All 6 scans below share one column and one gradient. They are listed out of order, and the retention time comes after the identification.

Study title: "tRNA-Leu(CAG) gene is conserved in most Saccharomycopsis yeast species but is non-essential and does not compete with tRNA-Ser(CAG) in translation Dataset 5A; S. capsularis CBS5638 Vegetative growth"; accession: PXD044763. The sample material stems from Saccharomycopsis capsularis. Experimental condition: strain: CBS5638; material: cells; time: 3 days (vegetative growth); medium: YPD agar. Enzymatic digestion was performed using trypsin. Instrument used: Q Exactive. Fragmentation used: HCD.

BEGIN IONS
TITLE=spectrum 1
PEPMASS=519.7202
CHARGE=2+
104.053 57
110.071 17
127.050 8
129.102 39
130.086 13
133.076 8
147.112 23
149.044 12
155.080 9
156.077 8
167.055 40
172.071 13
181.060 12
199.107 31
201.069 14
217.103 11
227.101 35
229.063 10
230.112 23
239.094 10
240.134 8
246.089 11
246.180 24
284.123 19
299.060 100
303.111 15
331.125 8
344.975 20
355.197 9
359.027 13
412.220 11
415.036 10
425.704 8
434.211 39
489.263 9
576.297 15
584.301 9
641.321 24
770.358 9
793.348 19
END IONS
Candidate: MNGC[Carbamidomethyl]SGADVK [99%]
Peak annotations: imm. M = 104.053; y1-H2O = 129.102; y1-NH3 = 130.086; y1 = 147.112; b2-NH3 = 229.063; b2 = 246.089; y2 = 246.180; b3 = 303.111; internal-SGAD = 331.125; y5 = 489.263; y6 = 576.297; y8 = 793.348
RT (min): 10.1

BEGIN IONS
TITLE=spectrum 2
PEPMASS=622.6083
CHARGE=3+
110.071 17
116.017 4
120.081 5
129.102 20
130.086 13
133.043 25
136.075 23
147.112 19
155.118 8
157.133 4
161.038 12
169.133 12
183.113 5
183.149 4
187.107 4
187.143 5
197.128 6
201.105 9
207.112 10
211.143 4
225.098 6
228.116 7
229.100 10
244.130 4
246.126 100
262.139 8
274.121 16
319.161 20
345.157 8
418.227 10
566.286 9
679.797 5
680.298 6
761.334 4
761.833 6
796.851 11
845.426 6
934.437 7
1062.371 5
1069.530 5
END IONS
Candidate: C[Carbamidomethyl]IAYC[Carbamidomethyl]ESHDQALVGDK [99%]
Peak annotations: imm. H = 110.071; y1-H2O = 129.102; y1-NH3 = 130.086; a1 = 133.043; imm. Y = 136.075; y1 = 147.112; y4-NH3^2+ = 201.105; internal-SH = 225.098; y2-H2O = 244.130; a2 = 246.126; y2 = 262.139; b2 = 274.121; y3 = 319.161; b3 = 345.157; y4 = 418.227; y12^2+ = 679.797; y12^2+ M+1 = 680.298; y13^2+ = 761.334; y13^2+ M+1 = 761.833; y14^2+ = 796.851; y8 = 845.426; y10 = 1069.530
RT (min): 23.6

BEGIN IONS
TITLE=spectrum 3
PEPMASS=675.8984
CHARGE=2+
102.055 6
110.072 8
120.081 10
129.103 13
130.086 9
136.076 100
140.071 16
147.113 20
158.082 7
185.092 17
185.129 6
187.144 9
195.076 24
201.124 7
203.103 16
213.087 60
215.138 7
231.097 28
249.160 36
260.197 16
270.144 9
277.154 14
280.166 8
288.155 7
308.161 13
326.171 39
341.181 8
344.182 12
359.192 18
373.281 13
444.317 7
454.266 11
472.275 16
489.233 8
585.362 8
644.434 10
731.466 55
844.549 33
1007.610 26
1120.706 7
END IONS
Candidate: ETIYISSLALLK [99%]
Peak annotations: a1 = 102.055; y1-H2O = 129.103; y1-NH3 = 130.086; imm. Y = 136.076; y1 = 147.113; internal-LA = 185.129; internal-TI-CO = 187.144; internal-IS = 201.124; a2 = 203.103; b2-H2O = 213.087; internal-TI = 215.138; b2 = 231.097; internal-IY-CO = 249.160; y2 = 260.197; internal-ISS-H2O = 270.144; internal-IY = 277.154; internal-ISS = 288.155; b3-H2O = 326.171; b3 = 344.182; internal-SSLA = 359.192; y3 = 373.281; y4 = 444.317; b4-H2O = 489.233; y6 = 644.434; y7 = 731.466; y8 = 844.549; y9 = 1007.610; y10 = 1120.706
RT (min): 46.2

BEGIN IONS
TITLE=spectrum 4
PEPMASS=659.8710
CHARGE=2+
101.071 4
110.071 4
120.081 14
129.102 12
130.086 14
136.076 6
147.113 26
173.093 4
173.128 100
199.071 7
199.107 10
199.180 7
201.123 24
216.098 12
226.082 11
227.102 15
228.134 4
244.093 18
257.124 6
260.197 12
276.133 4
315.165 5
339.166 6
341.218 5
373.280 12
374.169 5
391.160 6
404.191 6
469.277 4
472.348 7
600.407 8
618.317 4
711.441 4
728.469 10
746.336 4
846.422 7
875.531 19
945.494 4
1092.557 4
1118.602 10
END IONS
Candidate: SLNEFQQVLIK [99%]
Peak annotations: imm. Q = 101.071; imm. F = 120.081; y1-H2O = 129.102; y1-NH3 = 130.086; y1 = 147.113; a2 = 173.128; b2 = 201.123; internal-NE-CO = 216.098; internal-NE-H2O = 226.082; internal-LN = 228.134; internal-NE = 244.093; internal-QQ = 257.124; y2 = 260.197; internal-FQ = 276.133; b3 = 315.165; internal-QVL = 341.218; y3 = 373.280; internal-NEF = 391.160; internal-FQQ = 404.191; internal-QQVL = 469.277; y4 = 472.348; y5 = 600.407; y6-NH3 = 711.441; y6 = 728.469; y7 = 875.531
RT (min): 38.6

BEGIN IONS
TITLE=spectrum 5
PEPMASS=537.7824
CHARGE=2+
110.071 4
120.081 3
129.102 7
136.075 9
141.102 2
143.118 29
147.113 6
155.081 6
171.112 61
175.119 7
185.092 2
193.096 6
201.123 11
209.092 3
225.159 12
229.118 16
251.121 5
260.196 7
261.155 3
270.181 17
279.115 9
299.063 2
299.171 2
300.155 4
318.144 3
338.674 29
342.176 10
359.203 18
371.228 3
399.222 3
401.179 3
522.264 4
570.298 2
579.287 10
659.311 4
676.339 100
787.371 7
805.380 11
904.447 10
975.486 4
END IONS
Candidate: VAVEPGYPSR [99%]
Peak annotations: imm. Y = 136.075; a2 = 143.118; internal-PG = 155.081; b2 = 171.112; y1 = 175.119; internal-PS = 185.092; internal-VE-CO = 201.123; internal-VE = 229.118; b3 = 270.181; internal-AVE = 300.155; internal-PGY = 318.144; y6^2+ = 338.674; y3-NH3 = 342.176; y3 = 359.203; a4 = 371.228; b4 = 399.222; y4 = 522.264; y5 = 579.287; y6-NH3 = 659.311; y6 = 676.339; y7-H2O = 787.371; y7 = 805.380; y8 = 904.447; y9 = 975.486
RT (min): 20.4

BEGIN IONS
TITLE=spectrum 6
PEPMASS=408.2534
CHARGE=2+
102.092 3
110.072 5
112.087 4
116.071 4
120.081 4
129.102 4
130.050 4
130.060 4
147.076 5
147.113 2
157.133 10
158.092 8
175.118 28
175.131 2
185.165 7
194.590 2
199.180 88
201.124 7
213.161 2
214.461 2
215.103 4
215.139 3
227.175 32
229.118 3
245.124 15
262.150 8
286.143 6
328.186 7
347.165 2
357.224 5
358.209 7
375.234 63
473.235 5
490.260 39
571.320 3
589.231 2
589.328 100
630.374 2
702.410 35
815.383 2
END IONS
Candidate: ILVDISR [99%]
Peak annotations: imm. R-NH3 = 112.087; y1-NH3 = 158.092; y1 = 175.118; a2 = 199.180; internal-IS = 201.124; internal-VD = 215.103; b2 = 227.175; internal-DI = 229.118; y2-NH3 = 245.124; y2 = 262.150; internal-LVD = 328.186; y3-H2O = 357.224; y3-NH3 = 358.209; y3 = 375.234; y4-NH3 = 473.235; y4 = 490.260; y5-H2O = 571.320; y5 = 589.328; y6 = 702.410
RT (min): 28.2